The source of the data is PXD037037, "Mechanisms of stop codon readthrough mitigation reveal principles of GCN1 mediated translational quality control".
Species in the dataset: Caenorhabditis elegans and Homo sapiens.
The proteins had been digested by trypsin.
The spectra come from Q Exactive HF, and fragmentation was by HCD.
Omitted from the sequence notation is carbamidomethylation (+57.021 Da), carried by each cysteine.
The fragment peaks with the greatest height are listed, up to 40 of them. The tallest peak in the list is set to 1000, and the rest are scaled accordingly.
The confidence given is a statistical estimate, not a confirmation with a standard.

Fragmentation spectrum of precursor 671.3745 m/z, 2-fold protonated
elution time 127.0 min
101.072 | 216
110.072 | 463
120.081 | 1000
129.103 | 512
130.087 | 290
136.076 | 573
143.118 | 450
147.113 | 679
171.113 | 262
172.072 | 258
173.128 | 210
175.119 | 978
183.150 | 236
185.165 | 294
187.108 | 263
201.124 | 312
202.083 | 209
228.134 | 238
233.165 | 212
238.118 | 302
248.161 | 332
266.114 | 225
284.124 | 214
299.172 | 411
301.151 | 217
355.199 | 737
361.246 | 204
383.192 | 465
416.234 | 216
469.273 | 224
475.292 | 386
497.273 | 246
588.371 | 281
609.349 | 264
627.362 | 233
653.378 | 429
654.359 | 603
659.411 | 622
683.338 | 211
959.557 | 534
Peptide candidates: {"[-17.0265]-QTAVSNVALNLTK": 0.99}
Elemental formula: C58H100N16O20; Theoretical neutral mass: 1340.7300 Da; Mass error: +3.3 ppm; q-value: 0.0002; Source protein: Probable glycerol-3-phosphate dehydrogenase, mitochondrial (gpdh-3, P90795); Species: Caenorhabditis elegans; Observed mass: 1340.734 Da; Order not fixed by the main ion series: Q1-A3, S5-V7
Peak labels: [(101.072, "imm(Q)"), (129.103, "y1-H2O+"), (130.087, "y1-NH3+"), (147.113, "y1+"), (248.161, "y2+"), (266.114, "b3-H2O+"), (284.124, "b3+"), (299.172, "internal ALN"), (301.151, "internal VSN"), (355.199, "a4+"), (361.246, "y3+"), (383.192, "b4+"), (475.292, "y4+"), (588.371, "y5+"), (659.411, "y6+"), (683.338, "b7+"), (959.557, "y9+")]